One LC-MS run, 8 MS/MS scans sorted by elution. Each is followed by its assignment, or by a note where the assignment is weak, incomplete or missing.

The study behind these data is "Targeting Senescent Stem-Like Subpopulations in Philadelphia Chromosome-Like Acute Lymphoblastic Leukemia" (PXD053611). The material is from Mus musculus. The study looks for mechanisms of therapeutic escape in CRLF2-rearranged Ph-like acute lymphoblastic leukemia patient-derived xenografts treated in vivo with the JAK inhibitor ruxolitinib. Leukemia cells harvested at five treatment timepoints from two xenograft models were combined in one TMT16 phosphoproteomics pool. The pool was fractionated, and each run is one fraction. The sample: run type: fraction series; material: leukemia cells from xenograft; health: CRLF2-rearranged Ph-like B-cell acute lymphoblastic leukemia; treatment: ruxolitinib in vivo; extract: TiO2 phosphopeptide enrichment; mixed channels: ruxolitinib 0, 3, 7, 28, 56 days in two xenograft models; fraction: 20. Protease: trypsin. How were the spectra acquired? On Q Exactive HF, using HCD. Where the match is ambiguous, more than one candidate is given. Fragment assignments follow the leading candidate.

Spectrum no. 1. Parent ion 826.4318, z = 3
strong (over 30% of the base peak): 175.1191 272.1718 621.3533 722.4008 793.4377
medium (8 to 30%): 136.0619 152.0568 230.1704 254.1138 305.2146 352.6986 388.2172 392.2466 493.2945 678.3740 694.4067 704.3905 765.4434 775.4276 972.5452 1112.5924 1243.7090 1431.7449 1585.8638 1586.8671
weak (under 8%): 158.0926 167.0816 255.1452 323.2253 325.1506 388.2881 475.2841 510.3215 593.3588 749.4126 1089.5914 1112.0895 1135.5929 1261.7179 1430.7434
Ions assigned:
y_1-NH3	158.0926
y_1	175.1191
y_2-NH3	255.1452
y_2	272.1718
whole tag	305.2146
b_1	392.2466
b_2-H2O	475.2841
b_2	493.2945
a_3	593.3588
b_3	621.3533
a_4	694.4067
b_4-H2O	704.3905
b_4	722.4008
a_5	765.4434
b_5-H2O	775.4276
b_5	793.4377
b_9	1135.5929
y_9-H3PO4	1243.7090
y_13-H3PO4	1585.8638
y_13-H3PO4+i	1586.8671
What it could be:
- (tmtpro)-STQTAPSSAPSTGQK(tmtpro)S(ph)PR selected as M+1 (0.80)
- (tmtpro)-STQTAPSSAPS(ph)TGQK(tmtpro)SPR selected as M+1 (0.05)
Localization is not certain.
Organism: Mus musculus; Neutral mass: 2476.274 Da (M+1 peak)

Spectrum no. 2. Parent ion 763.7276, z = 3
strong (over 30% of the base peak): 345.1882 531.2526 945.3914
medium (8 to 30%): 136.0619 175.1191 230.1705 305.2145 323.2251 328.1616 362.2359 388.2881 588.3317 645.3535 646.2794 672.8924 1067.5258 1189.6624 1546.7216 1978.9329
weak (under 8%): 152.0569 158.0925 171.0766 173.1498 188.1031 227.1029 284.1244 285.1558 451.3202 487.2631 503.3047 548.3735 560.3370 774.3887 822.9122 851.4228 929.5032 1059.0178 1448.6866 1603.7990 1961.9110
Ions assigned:
y_1-NH3	158.0925
int P(ox)G	171.0766
y_1	175.1191
int PE	227.1029
int PEG	284.1244
whole tag	305.2145
y_3-NH3	328.1616
y_3	345.1882
b_1	362.2359
y_5	531.2526
a_3	560.3370
b_3	588.3317
b_4	645.3535
y_6	646.2794
b_8^2	672.8924
y_12^2	774.3887
y_13^2	822.9122
y_14^2	851.4228
y_9	945.3914
What it could be:
- (tmtpro)-GPEGPP(ox)GK(tmtpro)P(ox)GEDGEP(ox)GR (0.75)
Neutral mass: 2288.161 Da

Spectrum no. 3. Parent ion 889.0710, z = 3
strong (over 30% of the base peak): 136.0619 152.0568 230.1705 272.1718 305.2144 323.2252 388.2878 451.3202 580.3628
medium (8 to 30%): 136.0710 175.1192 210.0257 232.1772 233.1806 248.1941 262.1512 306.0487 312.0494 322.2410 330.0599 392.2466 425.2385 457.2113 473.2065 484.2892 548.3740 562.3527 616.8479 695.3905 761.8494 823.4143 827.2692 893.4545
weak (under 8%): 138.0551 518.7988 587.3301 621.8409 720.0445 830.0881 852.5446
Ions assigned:
whole tag	305.2144
y_1	451.3202
b_3^2	484.2892
b_4-H3PO4^2	518.7988
y_2-H2O	562.3527
y_2	580.3628
b_5-H3PO4^2	587.3301
y_3	695.3905
b_2	852.5446
y_5-H3PO4	893.4545
What it could be:
- (tmtpro)-K(tmtpro)DDS(ph)HSAEDS(ph)EDEK(tmtpro) selected as M+1 (0.75)
- (tmtpro)-K(tmtpro)DDS(ph)HS(ph)AEDSEDEK(tmtpro) selected as M+1 (0.20)
Localization is not certain.
Organism: Mus musculus; Neutral mass: 2664.191 Da (M+1 peak)

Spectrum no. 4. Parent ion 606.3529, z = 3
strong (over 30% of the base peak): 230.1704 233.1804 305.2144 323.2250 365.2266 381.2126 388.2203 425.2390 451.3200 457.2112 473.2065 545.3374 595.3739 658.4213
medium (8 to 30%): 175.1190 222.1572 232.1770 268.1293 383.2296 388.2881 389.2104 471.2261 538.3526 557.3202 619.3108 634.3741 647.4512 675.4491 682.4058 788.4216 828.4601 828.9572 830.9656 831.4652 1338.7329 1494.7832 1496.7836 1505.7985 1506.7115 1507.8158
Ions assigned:
whole tag	305.2144
y_1	451.3200
y_2	538.3526
b_2-NH3	545.3374
y_3	595.3739
a_3	647.4512
b_3-NH3	658.4213
b_3	675.4491
y_4	682.4058
What it could be:
- (tmtpro)-RTLPSTSSSGSK(tmtpro) selected as M+1 (0.85)
Organism: Mus musculus; Neutral mass: 1816.037 Da (M+1 peak)

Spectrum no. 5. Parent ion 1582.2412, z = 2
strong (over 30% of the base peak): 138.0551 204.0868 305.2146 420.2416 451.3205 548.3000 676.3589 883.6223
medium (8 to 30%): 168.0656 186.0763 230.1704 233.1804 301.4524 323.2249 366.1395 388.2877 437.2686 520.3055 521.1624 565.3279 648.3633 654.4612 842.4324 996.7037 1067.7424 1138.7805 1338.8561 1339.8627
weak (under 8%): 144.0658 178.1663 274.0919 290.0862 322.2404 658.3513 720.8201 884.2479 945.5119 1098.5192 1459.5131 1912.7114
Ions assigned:
whole tag	305.2146
b_1	420.2416
y_1	451.3205
a_2	520.3055
b_2	548.3000
a_3	648.3633
b_3-H2O	658.3513
b_3	676.3589
b_5-H3PO4	842.4324
y_2	883.6223
y_3	996.7037
y_4	1067.7424
y_5	1138.7805
y_7	1338.8561
y_7+i	1339.8627
What it could be:
- (tmtpro)-DQQPS(ph)GS(ph)EGEDDDAEAALK(tmtpro)K(tmtpro) selected as M+1 (0.99)
Organism: Mus musculus; Neutral mass: 3162.468 Da (M+1 peak)

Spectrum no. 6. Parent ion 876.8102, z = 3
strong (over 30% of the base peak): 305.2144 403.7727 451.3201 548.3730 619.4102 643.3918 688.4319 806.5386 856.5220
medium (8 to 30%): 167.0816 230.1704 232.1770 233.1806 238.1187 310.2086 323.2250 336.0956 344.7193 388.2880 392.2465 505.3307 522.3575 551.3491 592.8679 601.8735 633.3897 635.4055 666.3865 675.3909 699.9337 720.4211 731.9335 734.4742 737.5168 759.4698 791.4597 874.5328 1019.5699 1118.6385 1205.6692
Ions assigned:
whole tag	305.2144
y_3^2	310.2086
int PAS(ph)	336.0956
y_4-H3PO4^2	344.7193
b_2-H3PO4^2	403.7727
y_1	451.3201
y_2-NH3	505.3307
y_2	522.3575
b_5-H3PO4^2	551.3491
b_6-H3PO4^2	601.8735
y_3	619.4102
b_7-H3PO4^2	675.3909
y_4-H3PO4	688.4319
b_8-H3PO4^2	731.9335
b_1	737.5168
y_5-H3PO4	759.4698
b_2-H3PO4	806.5386
y_6-H3PO4	856.5220
What it could be:
- (tmtpro)-K(tmtpro)S(ph)PPTTM(ox)LLPAS(ph)PAK(tmtpro) selected as M+1 (0.99)
Organism: Mus musculus; Neutral mass: 2627.409 Da (M+1 peak)

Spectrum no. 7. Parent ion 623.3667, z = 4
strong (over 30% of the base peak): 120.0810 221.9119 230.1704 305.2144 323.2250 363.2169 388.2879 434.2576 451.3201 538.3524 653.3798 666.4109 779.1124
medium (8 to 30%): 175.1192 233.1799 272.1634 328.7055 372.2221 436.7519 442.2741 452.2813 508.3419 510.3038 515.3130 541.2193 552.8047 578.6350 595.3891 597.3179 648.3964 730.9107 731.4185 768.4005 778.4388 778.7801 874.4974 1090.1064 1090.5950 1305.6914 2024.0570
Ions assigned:
whole tag	305.2144
b_1	434.2576
y_1	451.3201
b_3^2	515.3130
y_2	538.3524
b_2	597.3179
y_3	653.3798
y_7^2	730.9107
y_7^2+i	731.4185
y_4	768.4005
What it could be:
- (tmtpro)-EYK(tmtpro)PYK(tmtpro)DDSK(tmtpro) selected as M+1 (0.99)
Organism: Mus musculus; Neutral mass: 2489.438 Da (M+1 peak)

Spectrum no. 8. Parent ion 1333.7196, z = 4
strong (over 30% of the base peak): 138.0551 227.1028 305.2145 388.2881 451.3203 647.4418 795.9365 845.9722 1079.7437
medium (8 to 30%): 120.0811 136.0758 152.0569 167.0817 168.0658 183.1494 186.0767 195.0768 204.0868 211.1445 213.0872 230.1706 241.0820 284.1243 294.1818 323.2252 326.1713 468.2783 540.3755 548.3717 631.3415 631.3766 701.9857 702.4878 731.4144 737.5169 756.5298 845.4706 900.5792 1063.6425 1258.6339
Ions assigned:
imm(Y)	136.0758
int PL-CO	183.1494
int PL	211.1445
int PE	227.1028
int GPE	284.1243
whole tag	305.2145
int PEV	326.1713
y_1	451.3203
y_4^2	540.3755
b_5^2	631.3766
y_3	647.4418
y_7^2	701.9857
y_7^2+i	702.4878
b_7^2	731.4144
b_1	737.5169
int PIIK(tmtpro)	756.5298
b_8^2	795.9365
b_9^2	845.4706
b_9^2+i	845.9722
b_2	900.5792
b_3	1063.6425
y_4	1079.7437
What it could be:
- (tmtpro)-K(tmtpro)YYPTAEEVY(ph)GPEVETIVQEEDTQPLTEPIIK(tmtpro)PVK(tmtpro) selected as M+2 (0.35)
- (tmtpro)-K(tmtpro)YYPTAEEVYGPEVETIVQEEDTQPLT(ph)EPIIK(tmtpro)PVK(tmtpro) selected as M+2 (0.20)
- (tmtpro)-K(tmtpro)YYPTAEEVYGPEVETIVQEEDT(ph)QPLTEPIIK(tmtpro)PVK(tmtpro) selected as M+2 (0.15)
- (tmtpro)-K(tmtpro)YYPTAEEVYGPEVET(ph)IVQEEDTQPLTEPIIK(tmtpro)PVK(tmtpro) selected as M+2 (0.15)
Localization is not certain.
Organism: Mus musculus; Neutral mass: 5330.849 Da (M+2 peak)